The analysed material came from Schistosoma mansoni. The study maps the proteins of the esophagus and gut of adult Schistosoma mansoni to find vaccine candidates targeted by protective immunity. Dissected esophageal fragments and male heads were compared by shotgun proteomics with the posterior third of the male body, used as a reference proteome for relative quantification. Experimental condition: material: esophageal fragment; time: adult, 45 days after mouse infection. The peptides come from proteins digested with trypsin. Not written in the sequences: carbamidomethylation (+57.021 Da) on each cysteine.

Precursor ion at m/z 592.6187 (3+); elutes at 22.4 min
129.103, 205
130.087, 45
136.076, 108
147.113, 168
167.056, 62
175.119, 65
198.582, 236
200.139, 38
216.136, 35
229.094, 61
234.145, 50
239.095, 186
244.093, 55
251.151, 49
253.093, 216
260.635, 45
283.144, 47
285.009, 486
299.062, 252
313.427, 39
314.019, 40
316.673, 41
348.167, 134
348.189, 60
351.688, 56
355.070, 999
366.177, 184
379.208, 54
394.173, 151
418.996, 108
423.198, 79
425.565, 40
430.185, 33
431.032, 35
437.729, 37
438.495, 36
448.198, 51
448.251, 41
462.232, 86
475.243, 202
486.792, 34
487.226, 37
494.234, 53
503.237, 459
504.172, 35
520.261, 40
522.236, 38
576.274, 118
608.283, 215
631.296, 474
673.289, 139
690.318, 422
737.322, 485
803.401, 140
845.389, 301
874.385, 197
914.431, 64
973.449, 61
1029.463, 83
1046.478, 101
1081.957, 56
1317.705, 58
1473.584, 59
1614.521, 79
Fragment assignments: [(147.113, "y(1)"), (234.145, "y(2)"), (348.189, "y(3)"), (462.232, "y(4)"), (576.274, "y(5)"), (690.318, "y(6)"), (803.401, "y(7)"), (1046.478, "y(9)"), (253.093, "b(2)"), (366.177, "b(3)"), (503.237, "b(4)"), (631.296, "b(5)"), (845.389, "b(7)"), (423.198, "b(7)^2"), (973.449, "b(8)"), (487.226, "b(8)^2"), (129.103, "y(1)-H2O"), (130.087, "y(1)-NH3"), (216.136, "y(2)-H2O"), (673.289, "y(6)-NH3"), (914.431, "y(8)-NH3"), (1029.463, "y(9)-NH3"), (348.167, "b(3)-H2O"), (475.243, "a(4)"), (379.208, "int LHQ"), (494.234, "int DLHQ")]
Putative peptide: HDLHQVDQINNNNSK (99%)
PTMs: none; Formula: C72H114N26O27; Matched intensity: 46%; Bond coverage: 13 of 14; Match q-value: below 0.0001; From protein: Rab GTPase domain-containing protein (A0A3Q0KDD7); Residues: 273-287; Precursor neutral mass: 1774.834 Da; Residues the ladder does not order: H1-D2